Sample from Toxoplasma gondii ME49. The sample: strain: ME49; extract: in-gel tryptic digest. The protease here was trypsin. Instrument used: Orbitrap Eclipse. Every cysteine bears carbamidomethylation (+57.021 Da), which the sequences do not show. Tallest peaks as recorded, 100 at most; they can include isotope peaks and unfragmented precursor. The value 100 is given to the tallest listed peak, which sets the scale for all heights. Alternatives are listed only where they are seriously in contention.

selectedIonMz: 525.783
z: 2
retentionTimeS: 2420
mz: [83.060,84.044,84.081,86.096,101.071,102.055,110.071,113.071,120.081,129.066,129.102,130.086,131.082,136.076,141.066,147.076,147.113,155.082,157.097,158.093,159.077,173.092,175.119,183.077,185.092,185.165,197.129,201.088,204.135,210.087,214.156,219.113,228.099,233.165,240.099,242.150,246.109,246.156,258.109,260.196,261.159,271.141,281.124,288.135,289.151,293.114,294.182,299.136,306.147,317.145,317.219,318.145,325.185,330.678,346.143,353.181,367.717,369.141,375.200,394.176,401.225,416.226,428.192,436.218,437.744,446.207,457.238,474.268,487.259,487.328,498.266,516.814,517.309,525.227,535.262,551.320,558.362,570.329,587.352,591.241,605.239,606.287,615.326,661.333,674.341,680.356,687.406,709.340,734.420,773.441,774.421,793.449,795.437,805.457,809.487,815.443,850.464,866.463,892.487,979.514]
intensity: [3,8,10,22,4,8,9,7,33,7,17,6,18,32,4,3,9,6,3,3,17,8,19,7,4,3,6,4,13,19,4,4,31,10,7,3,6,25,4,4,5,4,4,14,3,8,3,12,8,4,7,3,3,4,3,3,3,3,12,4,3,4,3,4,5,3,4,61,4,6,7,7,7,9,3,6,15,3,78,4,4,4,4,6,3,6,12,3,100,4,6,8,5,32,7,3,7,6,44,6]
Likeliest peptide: ASSAFIVEAR [0.99]
Modified residues: none
Elemental formula: C46H75N13O15
Matched intensity: 61%
Source protein: Replication factor C subunit 1 (TGME49_235170, S8GEA3)
Protein positions: 1158-1167
Peak labels: 84.044 Imm-E-H2O; 86.096 Imm-L/I; 102.055 Imm-E; 120.081 Imm-F; 131.082 a2; 141.066 b2-H2O; 158.093 y1-NH3; 159.077 b2; 173.092 int. EA-CO; 175.119 y1; 183.077 int. EA-H2O; 201.088 int. EA; 219.113 int. AF; 228.099 b3-H2O; 233.165 int. FI-CO; 246.109 b3; 246.156 y2; 261.159 int. FI; 288.135 int. SAF-H2O; 289.151 a4; 294.182 y5²⁺; 299.136 b4-H2O; 306.147 int. SAF; 317.145 b4; 367.717 y6²⁺; 375.200 y3; 437.744 y8-H2O²⁺; 446.207 b5-H2O; 457.238 y4-NH3; 474.268 y4; 570.329 y5-NH3; 587.352 y5; 734.420 y6; 805.457 y7; 892.487 y8; 979.514 y9